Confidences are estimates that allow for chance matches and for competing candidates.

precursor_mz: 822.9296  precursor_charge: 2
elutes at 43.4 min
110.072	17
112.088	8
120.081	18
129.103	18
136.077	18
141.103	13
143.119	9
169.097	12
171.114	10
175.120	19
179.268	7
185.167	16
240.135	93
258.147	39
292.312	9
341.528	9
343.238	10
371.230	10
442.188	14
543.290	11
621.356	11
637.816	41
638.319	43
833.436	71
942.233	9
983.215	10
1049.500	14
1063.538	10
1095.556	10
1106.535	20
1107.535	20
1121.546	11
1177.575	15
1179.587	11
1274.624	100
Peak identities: y1 +R 175.12; y4 +WFL 621.36; y6 +PD 833.44; y9 +GTD 1106.54; y10 +A 1177.58; y11 +P 1274.62; y11(2+) 637.82; b3 +GSL 258.15; b4 +L 371.23; b3-H2O 240.14; a4 343.24; internal PA-CO 141.10; internal PA 169.10; R-NH3 immonium 112.09; F immonium 120.08; y11(2+) 13C 638.32; y9 13C 1107.54
Match: GSLLPAGTDPDWFLR
Confidence in the match: confident
Monoisotopic mass: 1643.8308 Da
Intensity explained: 72%
Cleavages seen: 7 of 14
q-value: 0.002
Cleavage: one end was not made by the enzyme
Order not fixed by the main ion series: G1-L3, G7-D9, P10-D11, W12-L14

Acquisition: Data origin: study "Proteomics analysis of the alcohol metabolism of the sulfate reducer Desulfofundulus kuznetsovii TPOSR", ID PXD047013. Sample: Desulfofundulus sp. TPOSR. Recorded for this sample: strain: TPOSR (DSM 110707); genome: GCF_011393055.1; material: cells; treatment: lactate (20 mM) as electron donor; time: mid-exponential phase. Digestion protease: trypsin. Spectra were acquired by HCD fragmentation; the instrument was Orbitrap Exploris 480.